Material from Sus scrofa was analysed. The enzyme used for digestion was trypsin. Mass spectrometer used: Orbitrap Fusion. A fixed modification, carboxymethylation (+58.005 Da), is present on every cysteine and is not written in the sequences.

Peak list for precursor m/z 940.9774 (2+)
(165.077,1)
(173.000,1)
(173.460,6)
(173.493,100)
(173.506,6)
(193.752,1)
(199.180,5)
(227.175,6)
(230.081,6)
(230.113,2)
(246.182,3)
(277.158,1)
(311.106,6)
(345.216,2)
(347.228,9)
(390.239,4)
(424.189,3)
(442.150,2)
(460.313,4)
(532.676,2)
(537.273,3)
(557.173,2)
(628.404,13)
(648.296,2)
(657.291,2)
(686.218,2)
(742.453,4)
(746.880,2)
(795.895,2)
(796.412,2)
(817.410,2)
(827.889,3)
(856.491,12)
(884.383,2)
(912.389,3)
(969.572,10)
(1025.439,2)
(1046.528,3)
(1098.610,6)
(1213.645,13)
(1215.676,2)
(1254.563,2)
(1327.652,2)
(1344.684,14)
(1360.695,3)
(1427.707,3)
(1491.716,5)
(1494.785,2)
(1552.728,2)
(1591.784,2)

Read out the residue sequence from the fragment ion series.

From precursor m/z 940.9774 and charge 2+, the neutral mass comes to 1879.940 Da.

y fragments, read from the C-terminus, starting with one water and one proton (19.018):
y2 246.182: +227.164 = tentatively K + V, order unknown
y3 347.228: +101.046 = T
y4 460.313: +113.085 = L/I
y6 628.404: +168.091 = tentatively A + P, order unknown
y7 742.453: +114.049 = N
y8 856.491: +114.038 = N
y9 969.572: +113.081 = L/I
y10 1098.610: +129.038 = E
y11 1213.645: +115.035 = D
y12 1344.684: +131.039 = M
y13 1491.716: +147.032 = M(+15.99)
MH+ exceeds the last y ion by 389.23, corresponding to a gap that this step does not resolve

Reading from the N-terminal end, the b series starts at a proton (1.007):
b2 227.175: +226.168 = tentatively L/I + L/I
b3 390.239: +163.064 = Y
b4 537.273: +147.034 = M(+15.99)
b? 912.389: +375.116 = a gap that this step does not resolve

Combined: <gap 226.168>YM(+15.99)MDELNN<gap 168.091>LT<gap 227.164>. These steps give only the mass of each gap. L stands for leucine or isoleucine, which have the same mass.

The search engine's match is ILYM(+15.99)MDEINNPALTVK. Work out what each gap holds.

226.168 Da is IL, whose residues add up to 226.168.
168.091 Da is PA, whose residues add up to 168.090.
227.164 Da is VK, whose residues add up to 227.163.
The whole peptide comes to 1879.942 Da, against 1879.940 measured.

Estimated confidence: 0.99
What each peak is:
  199.180 a2
  227.175 b2
  246.182 y2
  347.228 y3
  390.239 b3
  424.189 internal-LYM(+15.99)
  442.150 internal-YM(+15.99)M
  460.313 y4
  537.273 b4
  557.173 internal-YM(+15.99)MD
  628.404 y6
  742.453 y7
  795.895 y14-CH4SO²⁺
  827.889 y14²⁺
  856.491 y8
  912.389 b7
  969.572 y9
  1098.610 y10
  1213.645 y11
  1327.652 y12-NH3
  1344.684 y12
  1491.716 y13